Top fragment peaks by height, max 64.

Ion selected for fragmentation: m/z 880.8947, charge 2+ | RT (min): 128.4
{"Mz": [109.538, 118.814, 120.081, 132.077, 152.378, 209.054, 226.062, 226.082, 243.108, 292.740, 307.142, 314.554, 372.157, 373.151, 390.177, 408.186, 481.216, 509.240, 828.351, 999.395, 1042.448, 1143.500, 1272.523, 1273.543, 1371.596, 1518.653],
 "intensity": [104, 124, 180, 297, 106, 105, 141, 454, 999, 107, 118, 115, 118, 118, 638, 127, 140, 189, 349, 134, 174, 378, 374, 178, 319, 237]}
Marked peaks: immonium F (120.08); b2-NH3 (226.08); b2 (243.11); y2 (307.14); b3-NH3 (373.15); b3 (390.18); y3 (408.19); y4 (509.24); y7 (828.35); y9 (1042.45); y10 (1143.50); y11 (1272.52); y12 (1371.60); y13 (1518.65)
Hits:
- NQFVETDVGFDTTC[Carbamidomethyl]K (confidence 0.99)
Mods: carbamidomethylation on C14; Chemical formula: C75H113N19O28S; Theoretical neutral mass: 1759.7723 Da; Mass error: +1.4 ppm; Share of listed intensity explained: 74%; Protein: Probable ATP-dependent 6-phosphofructokinase (LOC112274296, A9T573); Neutral mass: 1759.775 Da; Residues the ladder does not order: N1-Q2, D7-V8, G9-D11, C14-K15

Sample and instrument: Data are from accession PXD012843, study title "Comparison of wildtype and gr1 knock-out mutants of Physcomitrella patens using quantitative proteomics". Taxon: Physcomitrium patens. The digesting enzyme was trypsin. MS/MS on Q Exactive, fragmentation by HCD.